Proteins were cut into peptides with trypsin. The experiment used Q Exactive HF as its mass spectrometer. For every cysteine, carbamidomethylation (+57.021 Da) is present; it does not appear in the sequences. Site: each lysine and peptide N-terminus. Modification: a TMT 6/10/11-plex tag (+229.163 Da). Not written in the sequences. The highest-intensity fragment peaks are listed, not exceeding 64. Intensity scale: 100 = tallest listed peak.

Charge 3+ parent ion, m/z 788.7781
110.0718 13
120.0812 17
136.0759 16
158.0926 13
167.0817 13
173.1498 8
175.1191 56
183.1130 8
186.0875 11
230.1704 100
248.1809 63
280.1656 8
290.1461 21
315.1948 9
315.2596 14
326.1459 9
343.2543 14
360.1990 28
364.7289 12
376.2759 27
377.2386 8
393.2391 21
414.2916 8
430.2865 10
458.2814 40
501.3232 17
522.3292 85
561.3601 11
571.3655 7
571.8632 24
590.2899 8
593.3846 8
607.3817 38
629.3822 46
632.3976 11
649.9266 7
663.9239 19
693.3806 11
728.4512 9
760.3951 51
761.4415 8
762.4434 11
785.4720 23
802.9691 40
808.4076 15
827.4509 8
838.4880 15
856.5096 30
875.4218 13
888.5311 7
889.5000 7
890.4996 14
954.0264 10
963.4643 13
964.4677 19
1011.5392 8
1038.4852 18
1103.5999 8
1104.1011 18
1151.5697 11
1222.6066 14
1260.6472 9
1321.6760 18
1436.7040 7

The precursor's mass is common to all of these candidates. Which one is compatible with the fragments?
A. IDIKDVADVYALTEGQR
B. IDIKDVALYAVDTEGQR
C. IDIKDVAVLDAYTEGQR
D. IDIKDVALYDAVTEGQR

Candidate D.

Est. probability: 0.99
Fragment matches: 136.0759 immonium Y, 158.0926 y_1-NH3, 175.1191 y_1, 186.0875 internal GQ, 230.1704 tag ion, 315.2596 a_1, 343.2543 b_1, 360.1990 y_3, 430.2865 a_2, 458.2814 b_2, 522.3292 b_5^2, 571.3655 b_3, 571.8632 b_6^2, 590.2899 y_5, 607.3817 b_7^2, 663.9239 b_8^2, 760.3951 y_7, 802.9691 b_10^2, 838.4880 b_11^2, 875.4218 y_8, 954.0264 y_15^2, 1011.5392 y_16^2, 1038.4852 y_9, 1151.5697 y_10, 1222.6066 y_11, 1321.6760 y_12, 1436.7040 y_13